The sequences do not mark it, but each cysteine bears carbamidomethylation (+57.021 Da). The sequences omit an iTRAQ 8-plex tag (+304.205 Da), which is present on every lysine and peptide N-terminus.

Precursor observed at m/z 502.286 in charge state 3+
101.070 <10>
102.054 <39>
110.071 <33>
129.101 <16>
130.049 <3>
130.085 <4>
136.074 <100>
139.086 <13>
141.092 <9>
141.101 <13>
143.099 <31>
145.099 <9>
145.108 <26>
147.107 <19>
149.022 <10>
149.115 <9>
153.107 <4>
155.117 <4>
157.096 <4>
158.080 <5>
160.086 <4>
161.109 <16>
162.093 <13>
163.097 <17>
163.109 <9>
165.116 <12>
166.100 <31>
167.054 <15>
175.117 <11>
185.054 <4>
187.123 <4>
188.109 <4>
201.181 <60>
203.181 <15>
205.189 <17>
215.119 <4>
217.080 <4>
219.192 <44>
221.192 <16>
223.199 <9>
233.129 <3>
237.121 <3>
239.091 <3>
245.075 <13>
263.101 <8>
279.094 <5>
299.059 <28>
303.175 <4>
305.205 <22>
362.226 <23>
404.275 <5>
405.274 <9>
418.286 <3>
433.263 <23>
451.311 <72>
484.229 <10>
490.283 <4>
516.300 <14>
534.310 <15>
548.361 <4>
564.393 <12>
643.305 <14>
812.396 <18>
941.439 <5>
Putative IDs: {"GATYDEIK": "99%"}
Modified residues: only the fixed ones
Calculated monoisotopic mass: 1503.8394 Da
Bond coverage: 6 of 7
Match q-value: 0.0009
Observed mass: 1503.836 Da
Stretches of unproven order: Y4-D5
Peak assignments:
m/z 136.07: immonium Y
m/z 451.31: y1
m/z 102.05: immonium E
m/z 433.26: b2
m/z 362.23: b1
m/z 305.21: intact tag
m/z 812.40: b5
m/z 534.31: b3
m/z 516.30: b3-H2O
m/z 564.39: y2
m/z 405.27: a2
m/z 941.44: b6

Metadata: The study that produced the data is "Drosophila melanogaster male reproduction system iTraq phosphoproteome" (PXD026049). The analysed material came from Drosophila melanogaster. Sample conditions: material: male reproductive system (testis, accessory gland, ejaculatory duct, ejaculatory bulb); extract: TiO2 phosphopeptide enrichment; mixed conditions: Wolbachia wMel-infected and uninfected males, 3 replicates each. Proteins were subjected to digestion with trypsin. Peptides were fragmented with HCD and the spectra were recorded on Q Exactive HF.